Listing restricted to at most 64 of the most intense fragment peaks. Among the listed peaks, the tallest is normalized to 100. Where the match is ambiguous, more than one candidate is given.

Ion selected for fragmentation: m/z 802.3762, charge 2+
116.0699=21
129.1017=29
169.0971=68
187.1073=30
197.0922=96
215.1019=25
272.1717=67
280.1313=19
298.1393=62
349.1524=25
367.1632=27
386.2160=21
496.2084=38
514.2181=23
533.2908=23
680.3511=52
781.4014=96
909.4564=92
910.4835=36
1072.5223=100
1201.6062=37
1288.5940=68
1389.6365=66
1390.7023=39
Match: [Acetyl]-TATSEYQTFFNPR
Est. probability: 0.99
PTMs: acetylation on the N-terminus | Formula: C72H102N18O24 | Calculated mass: 1602.7314 Da | Mass error: +4.0 ppm | Bonds covered: 9 of 12 | Protein's organism: Homo sapiens | Neutral mass: 1602.738 Da
Peak identities:
272.1717  y2
386.2160  y3
533.2908  y4
680.3511  y5
781.4014  y6
909.4564  y7
1072.5223  y8
1288.5940  y10
1389.6365  y11
215.1019  b2
197.0922  b2-18
298.1393  b3-18
514.2181  b5-18
116.0699  a1
187.1073  a2

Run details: organism=Homo sapiens. The proteins underwent trypsin digestion. Fragmentation mode: HCD.